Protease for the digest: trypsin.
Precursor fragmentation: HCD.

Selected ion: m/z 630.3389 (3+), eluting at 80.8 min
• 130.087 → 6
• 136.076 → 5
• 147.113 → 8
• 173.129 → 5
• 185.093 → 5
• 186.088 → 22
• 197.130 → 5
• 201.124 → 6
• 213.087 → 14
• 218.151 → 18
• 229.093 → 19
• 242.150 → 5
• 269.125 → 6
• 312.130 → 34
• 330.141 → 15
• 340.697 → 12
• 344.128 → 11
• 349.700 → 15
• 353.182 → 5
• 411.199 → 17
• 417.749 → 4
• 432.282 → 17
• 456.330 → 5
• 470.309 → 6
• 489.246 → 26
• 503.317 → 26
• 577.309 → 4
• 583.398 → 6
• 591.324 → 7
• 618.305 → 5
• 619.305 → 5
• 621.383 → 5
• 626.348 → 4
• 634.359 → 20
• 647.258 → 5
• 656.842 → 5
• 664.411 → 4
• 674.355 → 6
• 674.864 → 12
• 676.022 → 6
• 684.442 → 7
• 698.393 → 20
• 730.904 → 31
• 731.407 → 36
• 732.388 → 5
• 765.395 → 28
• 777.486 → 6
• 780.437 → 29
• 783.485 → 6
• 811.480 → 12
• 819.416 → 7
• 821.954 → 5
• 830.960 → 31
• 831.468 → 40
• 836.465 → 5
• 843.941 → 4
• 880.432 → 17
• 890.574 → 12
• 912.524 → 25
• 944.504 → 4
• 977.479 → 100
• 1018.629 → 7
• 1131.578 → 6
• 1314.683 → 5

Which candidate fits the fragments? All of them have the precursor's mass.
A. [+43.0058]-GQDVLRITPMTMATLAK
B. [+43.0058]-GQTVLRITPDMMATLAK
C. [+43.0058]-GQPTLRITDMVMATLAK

Candidate B, [+43.0058]-GQTVLRITPDMMATLAK.

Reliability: very high
Peak labels: y1-NH3 at 130.087, y1 at 147.113, internal PD-CO at 185.093, y2-NH3 at 201.124, internal PD at 213.087, y2 at 218.151, b2 at 229.093, b3-H2O at 312.130, b3 at 330.141, b6-H2O^2 at 340.697, internal PDM at 344.128, b6^2 at 349.700, b4-H2O at 411.199, y4 at 432.282, internal TVLR at 470.309, y9^2 at 489.246, y5 at 503.317, y6 at 634.359, internal PDMMAT at 647.258, y12^2 at 674.355, b6 at 698.393, y13^2 at 730.904, y13^2 iso1 at 731.407, y7 at 765.395, y14^2 at 780.437, a7 at 783.485, b7 at 811.480, y15-H2O^2 at 821.954, y15^2 at 830.960, y15^2 iso1 at 831.468, y8 at 880.432, b8 at 912.524, y9 at 977.479